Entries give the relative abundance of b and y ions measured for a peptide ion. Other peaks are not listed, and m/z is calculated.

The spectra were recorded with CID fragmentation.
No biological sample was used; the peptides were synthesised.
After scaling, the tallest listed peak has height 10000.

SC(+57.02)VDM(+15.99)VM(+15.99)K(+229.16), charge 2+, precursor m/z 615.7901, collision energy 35
mz[248.070]=2041 b2
mz[347.138]=612 b3
mz[376.276]=7349 y1
mz[385.211]=1224 y4++
mz[442.725]=1224 y5++
mz[462.165]=2245 b4
mz[492.259]=3877 y6++
mz[523.311]=10000 y2
mz[572.274]=4490 y7++
mz[609.201]=1837 b5
mz[622.380]=1224 y3
mz[708.269]=2041 b6
mz[769.415]=2041 y4
mz[855.305]=3469 b7
mz[884.442]=4695 y5
mz[983.510]=2245 y6

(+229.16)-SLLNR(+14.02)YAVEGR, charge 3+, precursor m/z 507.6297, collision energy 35
mz[175.119]=100 y1
mz[230.629]=200 y4++
mz[232.140]=2600 y2
mz[317.202]=100 b1
mz[361.183]=200 y3
mz[414.269]=600 b5++
mz[430.286]=300 b2
mz[432.738]=100 y7++
mz[460.251]=400 y4
mz[489.759]=100 y8++
mz[495.800]=200 b6++
mz[531.289]=1400 y5
mz[543.370]=600 b3
mz[546.301]=100 y9++
mz[580.853]=1000 b8++
mz[602.844]=200 y10++
mz[645.374]=10000 b9++
mz[657.413]=500 b4
mz[673.885]=900 b10++
mz[694.352]=900 y6

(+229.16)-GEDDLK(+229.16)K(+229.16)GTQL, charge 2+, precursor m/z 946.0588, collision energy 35
mz[287.192]=100 b1
mz[388.247]=600 y5++
mz[416.234]=2200 b2
mz[531.261]=6099 b3
mz[558.819]=1600 b6++
mz[566.876]=600 y6++
mz[623.418]=5801 y7++
mz[646.288]=6401 b4
mz[680.932]=5000 y8++
mz[737.448]=4399 b7++
mz[738.445]=1500 y9++
mz[759.372]=500 b5
mz[765.958]=2000 b8++
mz[775.488]=2600 y5
mz[802.967]=1200 y10++
mz[816.482]=3000 b9++
mz[880.511]=10000 b10++
mz[1116.630]=1500 b6
mz[1132.745]=1100 y6
mz[1245.829]=5698 y7
mz[1360.856]=3999 y8
mz[1475.883]=600 y9
mz[1604.926]=300 y10
mz[1631.957]=100 b9

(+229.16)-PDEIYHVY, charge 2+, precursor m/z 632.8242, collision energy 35
mz[281.150]=200 y2
mz[418.208]=300 y3
mz[442.250]=300 b2
mz[492.753]=10000 b6++
mz[542.287]=4800 b7++
mz[571.292]=200 b3
mz[581.272]=200 y4
mz[684.377]=400 b4
mz[823.398]=100 y6
mz[847.440]=2400 b5
mz[984.499]=600 b6

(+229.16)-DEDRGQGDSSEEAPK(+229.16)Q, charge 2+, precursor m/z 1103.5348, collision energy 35
mz[345.197]=600 b1
mz[474.240]=600 b2
mz[504.334]=200 y2
mz[589.267]=2400 b3
mz[601.387]=5801 y3
mz[672.424]=3999 y4
mz[703.305]=500 b11++
mz[745.368]=1200 b4
mz[801.467]=2400 y5
mz[802.389]=800 b5
mz[803.345]=200 b13++
mz[809.405]=6899 y13++
mz[866.919]=3000 y14++
mz[930.509]=1600 y6
mz[931.440]=10000 y15++
mz[987.469]=900 b7
mz[1017.541]=1400 y7
mz[1030.500]=6699 b15++
mz[1104.573]=500 y8
mz[1189.528]=200 b9
mz[1219.600]=300 y9
mz[1276.560]=600 b10
mz[1404.680]=200 y11
mz[1405.603]=1200 b11
mz[1461.702]=1000 y12
mz[1534.646]=2700 b12
mz[1605.683]=2200 b13
mz[1617.803]=1899 y13
mz[1702.735]=100 b14
mz[1732.830]=400 y14
mz[1861.873]=300 y15

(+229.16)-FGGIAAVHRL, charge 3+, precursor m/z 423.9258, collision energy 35
mz[213.135]=2100 y3++
mz[262.669]=3601 y4++
mz[288.203]=1899 y2
mz[298.187]=4199 y5++
mz[333.706]=7100 y6++
mz[377.239]=200 b1
mz[390.248]=1600 y7++
mz[434.260]=200 b2
mz[447.269]=100 y9++
mz[491.282]=5601 b3
mz[524.330]=8198 y4
mz[569.838]=400 b9++
mz[595.367]=6602 y5
mz[604.366]=10000 b4
mz[666.405]=2300 y6
mz[675.403]=6499 b5
mz[746.440]=4800 b6
mz[845.508]=800 b7

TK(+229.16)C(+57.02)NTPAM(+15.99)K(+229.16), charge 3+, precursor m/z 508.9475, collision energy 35
mz[230.160]=300 b2++
mz[262.159]=100 y2++
mz[297.678]=100 y3++
mz[346.204]=10000 y4++
mz[367.197]=400 b4++
mz[376.276]=1000 y1
mz[396.728]=800 y5++
mz[417.721]=4399 b5++
mz[453.749]=200 y6++
mz[459.313]=1500 b2
mz[466.247]=200 b6++
mz[523.311]=1200 y2
mz[533.765]=400 y7++
mz[575.283]=300 b8++
mz[594.348]=900 y3
mz[619.344]=400 b3
mz[691.401]=4800 y4
mz[733.386]=900 b4
mz[792.449]=100 y5
mz[834.434]=2600 b5

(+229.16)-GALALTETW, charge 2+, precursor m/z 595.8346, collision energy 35
mz[205.097]=3192 y1
mz[306.145]=5319 y2
mz[358.229]=426 b2
mz[435.187]=1490 y3
mz[471.313]=1490 b3
mz[536.235]=4042 y4
mz[542.350]=1703 b4
mz[649.319]=1064 y5
mz[655.434]=4468 b5
mz[720.356]=638 y6
mz[756.482]=2553 b6
mz[885.524]=8935 b7
mz[986.572]=10000 b8

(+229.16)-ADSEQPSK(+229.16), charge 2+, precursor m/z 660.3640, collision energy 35
mz[301.207]=1000 b1
mz[344.713]=200 y4++
mz[376.276]=2000 y1
mz[416.234]=8599 b2
mz[463.308]=500 y2
mz[503.266]=900 b3
mz[560.361]=10000 y3
mz[632.309]=5098 b4
mz[688.419]=2300 y4
mz[760.367]=6201 b5
mz[817.462]=900 y5
mz[857.420]=100 b6
mz[904.494]=8501 y6
mz[944.452]=1000 b7
mz[1019.521]=1700 y7

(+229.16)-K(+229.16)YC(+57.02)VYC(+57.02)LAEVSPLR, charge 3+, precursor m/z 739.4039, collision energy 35
mz[294.218]=200 b1++
mz[375.749]=400 b2++
mz[385.256]=700 y3
mz[386.222]=100 y7++
mz[442.764]=200 y8++
mz[455.765]=4500 b3++
mz[472.288]=1600 y4
mz[505.299]=3201 b4++
mz[571.356]=3899 y5
mz[587.428]=4600 b1
mz[653.845]=900 y11++
mz[666.846]=8999 b6++
mz[700.399]=2700 y6
mz[723.388]=4900 b7++
mz[750.491]=300 b2
mz[758.906]=5000 b8++
mz[771.436]=4299 y7
mz[823.428]=10000 b9++
mz[872.962]=2300 b10++
mz[884.520]=2500 y8
mz[910.522]=200 b3
mz[916.478]=2000 b11++
mz[965.004]=200 b12++
mz[1009.591]=800 b4
mz[1021.546]=900 b13++
mz[1044.551]=2300 y9
mz[1172.654]=500 b5
mz[1207.614]=1600 y10
mz[1306.682]=400 y11
mz[1332.684]=200 b6
mz[1466.713]=200 y12
mz[1629.776]=200 y13

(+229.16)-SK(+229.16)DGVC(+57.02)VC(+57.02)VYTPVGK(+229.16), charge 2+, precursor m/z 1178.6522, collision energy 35
mz[376.276]=600 y1
mz[433.297]=1899 y2
mz[532.366]=200 y3
mz[602.842]=200 b7++
mz[629.418]=6802 y4
mz[674.460]=800 b2
mz[682.857]=700 b8++
mz[730.466]=2000 y5
mz[732.391]=800 b9++
mz[789.487]=10000 b3
mz[813.923]=700 b10++
mz[846.509]=700 b4
mz[864.447]=600 b11++
mz[893.529]=2300 y6
mz[945.577]=1500 b5
mz[962.507]=400 b13++
mz[991.018]=300 b14++
mz[992.598]=1000 y7
mz[1020.555]=900 y14++
mz[1105.608]=600 b6
mz[1152.628]=2000 y8
mz[1204.676]=1400 b7
mz[1251.697]=700 y9
mz[1364.707]=700 b8
mz[1411.728]=1400 y10
mz[1463.775]=1899 b9
mz[1510.796]=300 y11
mz[1567.817]=8101 y12
mz[1626.838]=2500 b10
mz[1682.844]=700 y13
mz[1727.886]=3501 b11
mz[1924.007]=1000 b13
mz[1981.029]=600 b14

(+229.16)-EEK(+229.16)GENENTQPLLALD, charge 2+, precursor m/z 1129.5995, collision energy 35
mz[488.255]=200 b2
mz[641.387]=900 y6
mz[694.857]=300 b8++
mz[745.380]=400 b9++
mz[769.445]=200 y7
mz[809.410]=5801 b10++
mz[845.513]=700 b3
mz[857.936]=600 b11++
mz[870.493]=300 y8
mz[885.975]=100 y14++
mz[902.535]=500 b4
mz[914.478]=6699 b12++
mz[971.020]=8198 b13++
mz[984.536]=500 y9
mz[1006.539]=10000 b14++
mz[1031.577]=700 b5
mz[1063.081]=4600 b15++
mz[1113.579]=400 y10
mz[1145.620]=300 b6
mz[1274.663]=400 b7
mz[1388.706]=500 b8
mz[1413.686]=100 y13
mz[1489.753]=400 b9
mz[1617.812]=2300 b10

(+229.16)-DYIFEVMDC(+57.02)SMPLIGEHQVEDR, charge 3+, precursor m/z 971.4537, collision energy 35
mz[290.146]=400 y2
mz[323.661]=200 y5++
mz[345.197]=500 b1
mz[392.191]=200 y6++
mz[419.188]=700 y3
mz[485.223]=700 y8++
mz[508.260]=500 b2
mz[518.257]=900 y4
mz[541.765]=1000 y9++
mz[598.307]=300 y10++
mz[621.345]=2900 b3
mz[646.315]=4600 y5
mz[712.354]=900 y12++
mz[755.870]=600 y13++
mz[768.413]=1801 b4
mz[783.374]=4099 y6
mz[835.885]=2300 y14++
mz[893.398]=400 y15++
mz[897.456]=7002 b5
mz[912.417]=1000 y7
mz[958.919]=500 y16++
mz[996.524]=5801 b6
mz[1008.453]=400 y17++
mz[1072.974]=100 y18++
mz[1082.522]=2300 y9
mz[1127.564]=1899 b7
mz[1134.023]=1100 b17++
mz[1146.508]=300 y19++
mz[1195.607]=1000 y10
mz[1198.052]=1400 b18++
mz[1203.050]=200 y20++
mz[1242.591]=2900 b8
mz[1247.586]=1300 b19++
mz[1284.582]=200 y21++
mz[1292.659]=10000 y11
mz[1312.108]=2000 b20++
mz[1369.621]=2000 b21++
mz[1402.622]=500 b9
mz[1423.700]=600 y12
mz[1489.654]=800 b10
mz[1510.732]=400 y13
mz[1620.695]=1899 b11
mz[1785.789]=200 y15
mz[1830.831]=200 b13
mz[1943.915]=300 b14